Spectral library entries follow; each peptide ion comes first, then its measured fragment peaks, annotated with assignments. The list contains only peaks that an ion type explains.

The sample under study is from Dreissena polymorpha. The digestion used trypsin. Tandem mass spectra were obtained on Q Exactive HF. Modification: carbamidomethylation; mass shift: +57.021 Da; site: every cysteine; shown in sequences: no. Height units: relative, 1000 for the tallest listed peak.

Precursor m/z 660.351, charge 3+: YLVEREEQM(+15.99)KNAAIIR
<peaks>
136.076 ... 1000 "immonium Y"
158.092 ... 62 "y1-NH3"
175.119 ... 574 "y1"
249.160 ... 741 "a2"
277.154 ... 238 "b2"
288.202 ... 62 "y2"
472.323 ... 87 "y4"
543.354 ... 320 "y5"
639.012 ... 63 "precursor-CH4SO^3"
657.403 ... 606 "y6"
819.949 ... 456 "y14-CH4SO^2"
851.953 ... 68 "y14^2"
919.458 ... 96 "b7"
1043.548 ... 219 "y9-NH3"
1047.505 ... 102 "b8"
</peaks>
Certainty: 99%

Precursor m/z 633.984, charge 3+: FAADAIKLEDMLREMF
<peaks>
159.076 ... 45 "int(AD-CO)"
166.086 ... 108 "y1"
187.071 ... 175 "int(AD)"
191.118 ... 1000 "a2"
219.113 ... 508 "b2"
242.186 ... 103 "int(IK)"
258.108 ... 720 "int(AAD)"
329.144 ... 194 "int(AADA)"
371.192 ... 102 "int(ADAI)"
582.273 ... 52 "y4"
656.325 ... 105 "y10^2"
656.827 ... 111 "y10^2 isotope"
695.351 ... 140 "y5"
826.389 ... 333 "y6"
841.407 ... 41 "y14^2"
876.921 ... 40 "y15^2"
941.420 ... 298 "y7"
1070.459 ... 596 "y8"
1183.547 ... 881 "y9"
1311.639 ... 476 "y10"
</peaks>
Certainty: 99%